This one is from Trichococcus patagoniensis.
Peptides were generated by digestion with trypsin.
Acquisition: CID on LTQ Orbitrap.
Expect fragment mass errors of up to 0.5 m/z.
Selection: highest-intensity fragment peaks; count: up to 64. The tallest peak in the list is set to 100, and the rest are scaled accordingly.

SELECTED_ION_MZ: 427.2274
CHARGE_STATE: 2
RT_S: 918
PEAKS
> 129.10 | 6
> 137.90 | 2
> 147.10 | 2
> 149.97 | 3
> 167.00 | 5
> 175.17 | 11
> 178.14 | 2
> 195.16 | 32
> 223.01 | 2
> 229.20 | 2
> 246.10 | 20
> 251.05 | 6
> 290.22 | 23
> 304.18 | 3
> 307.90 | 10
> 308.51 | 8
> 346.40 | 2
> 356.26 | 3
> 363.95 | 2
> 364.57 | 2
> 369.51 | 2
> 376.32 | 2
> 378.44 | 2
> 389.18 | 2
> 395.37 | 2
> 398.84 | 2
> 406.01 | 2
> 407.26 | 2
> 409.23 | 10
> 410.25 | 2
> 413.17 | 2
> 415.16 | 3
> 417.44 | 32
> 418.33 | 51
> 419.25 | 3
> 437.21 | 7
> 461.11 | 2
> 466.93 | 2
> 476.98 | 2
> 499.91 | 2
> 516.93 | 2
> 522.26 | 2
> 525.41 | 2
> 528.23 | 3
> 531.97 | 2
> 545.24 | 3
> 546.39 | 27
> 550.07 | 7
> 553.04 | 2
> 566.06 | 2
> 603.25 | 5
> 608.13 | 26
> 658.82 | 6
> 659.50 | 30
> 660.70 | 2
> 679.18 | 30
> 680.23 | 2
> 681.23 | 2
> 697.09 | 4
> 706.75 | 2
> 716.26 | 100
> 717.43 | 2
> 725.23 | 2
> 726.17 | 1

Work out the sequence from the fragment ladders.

At charge 2+, a precursor m/z of 427.2274 gives a neutral mass of 852.440 Da.

The y series is read from the C-terminus and starts from water plus a proton (19.018):
y1 175.17: +156.15 = R
y2 304.18: +129.01 = E
y3 417.44: +113.26 = L/I
y4 546.39: +128.95 = E
y5 659.50: +113.11 = L/I
y6 716.26: +56.76 = G
Between the last y ion and the whole peptide (MH+): 137.19 = H

b ions in order from the N-terminus, measured from a proton (1.007):
b2 195.16: +194.15 = a gap, perhaps G + H, or P + P
b4 437.21: +242.05 = a gap, perhaps E + L/I, or K/Q + N
b6 679.18: +241.97 = a gap, perhaps E + L/I, or K/Q + N
Interval from the last b ion to the full peptide (MH+ less H2O): 156.26 = R

Record: peptide HGIELER, matched; mass 852.445 Da, calculated. The steps do not tell L from I, so the letters chosen there are not shown by the ladders.

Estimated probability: 0.90
Identified fragments: {"167.00": "a2", "175.17": "y1", "195.16": "b2", "290.22": "b3-18", "304.18": "y2", "409.23": "a4", "417.44": "y3", "418.33": "p-18^2", "437.21": "b4", "528.23": "y4-18", "546.39": "y4", "659.50": "y5", "660.70": "y5 isotope", "679.18": "b6", "680.23": "b6 isotope", "716.26": "y6", "717.43": "y6 isotope"}